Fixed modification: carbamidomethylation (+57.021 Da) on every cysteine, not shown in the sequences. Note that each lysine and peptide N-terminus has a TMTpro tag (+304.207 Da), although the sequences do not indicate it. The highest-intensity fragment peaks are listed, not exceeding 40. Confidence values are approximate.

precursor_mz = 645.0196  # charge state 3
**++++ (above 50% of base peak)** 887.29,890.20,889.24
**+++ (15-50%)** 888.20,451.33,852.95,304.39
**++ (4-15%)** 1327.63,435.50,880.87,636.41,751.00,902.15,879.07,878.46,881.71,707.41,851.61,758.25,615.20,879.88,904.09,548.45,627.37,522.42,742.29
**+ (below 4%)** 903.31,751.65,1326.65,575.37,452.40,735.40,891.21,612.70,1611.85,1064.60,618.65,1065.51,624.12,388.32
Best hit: NGVCSLEFDRK (90%)
Precursor mass error: -0.8 ppm | Explained intensity: 17% | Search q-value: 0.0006 | Taxon: Homo sapiens | Neutral mass: 1932.037 Da | Order not fixed by the main ion series: G2-V3, S5-E7, F8-D9
What each peak is:
m/z 304.39: y2++
m/z 435.50: y4++
m/z 451.33: y1
m/z 452.40: y1 M+1
m/z 575.37: b3
m/z 707.41: a4
m/z 735.40: b4
m/z 758.25: y10++
m/z 851.61: y4-H2O
m/z 1064.60: b7
m/z 1326.65: b9

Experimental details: The origin of the sample is Homo sapiens. The proteins had been digested by trypsin. Instrument: Orbitrap Eclipse; fragmentation: CID. Expect fragment mass errors of up to 0.5 m/z.